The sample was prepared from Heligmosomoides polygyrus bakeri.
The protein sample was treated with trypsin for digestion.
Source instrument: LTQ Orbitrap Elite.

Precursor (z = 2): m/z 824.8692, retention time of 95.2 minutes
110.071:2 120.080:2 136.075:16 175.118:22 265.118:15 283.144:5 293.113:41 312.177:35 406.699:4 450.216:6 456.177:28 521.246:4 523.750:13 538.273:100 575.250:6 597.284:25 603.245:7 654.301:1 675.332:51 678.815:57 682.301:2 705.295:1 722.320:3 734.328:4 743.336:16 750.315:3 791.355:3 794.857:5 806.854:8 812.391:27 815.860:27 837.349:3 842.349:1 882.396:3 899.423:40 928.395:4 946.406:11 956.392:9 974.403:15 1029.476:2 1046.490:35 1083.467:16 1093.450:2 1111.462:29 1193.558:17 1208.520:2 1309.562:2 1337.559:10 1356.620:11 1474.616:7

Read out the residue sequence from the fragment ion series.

A precursor at m/z 824.8692 with charge 2+ means a neutral mass of 1647.724 Da.

Reading the y ions from the C-terminus, with water plus a proton (19.018) as the start:
y1 175.118: +156.100 = R
y2 312.177: +137.059 = H
y4 538.273: +226.096 = a mass that would fit E + P
y5 675.332: +137.059 = H
y6 812.391: +137.059 = H
y7 899.423: +87.032 = S
y8 1046.490: +147.067 = F
y9 1193.558: +147.068 = F
y10 1356.620: +163.062 = Y
Interval from the last y ion to the full peptide (MH+): 292.11 = a mass that would fit E + Y

Take a proton (1.007) as the start and read the b series from the N-terminus:
b2 293.113: +292.106 = a mass that would fit E + Y
b3 456.177: +163.064 = Y
b4 603.245: +147.068 = F
b5 750.315: +147.070 = F
b6 837.349: +87.034 = S
b7 974.403: +137.054 = H
b8 1111.462: +137.059 = H
b9 1208.520: +97.058 = P
b10 1337.559: +129.039 = E
b11 1474.616: +137.057 = H
Going from the last b ion to the whole peptide (MH+ minus water): 156.10 = R

So far the sequence reads (292.106 Da)YFFSHHPEHR, with masses in place of the unread parts.

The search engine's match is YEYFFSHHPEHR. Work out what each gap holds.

292.106: YE, 292.106 by calculation
The whole peptide comes to 1647.722 Da, against 1647.724 measured.

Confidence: 0.99
Marked peaks: 110.071 is imm. H, 120.080 is imm. F, 136.075 is imm. Y, 175.118 is y1, 265.118 is a2, 293.113 is b2, 312.177 is y2, 406.699 is y6^2, 450.216 is y7^2, 456.177 is b3, 521.246 is y4-NH3, 523.750 is y8^2, 538.273 is y4, 575.250 is a4, 597.284 is y9^2, 603.245 is b4, 675.332 is y5, 678.815 is y10^2, 722.320 is a5, 734.328 is y11-H2O^2, 743.336 is y11^2, 750.315 is b5, 812.391 is y6, 815.860 is prec-H2O^2, 837.349 is b6, 882.396 is y7-NH3, 899.423 is y7, 946.406 is a7, 956.392 is b7-H2O, 974.403 is b7, 1046.490 is y8, 1083.467 is a8, 1093.450 is b8-H2O, 1111.462 is b8, 1193.558 is y9, 1208.520 is b9, 1309.562 is a10, 1337.559 is b10, 1356.620 is y10, 1474.616 is b11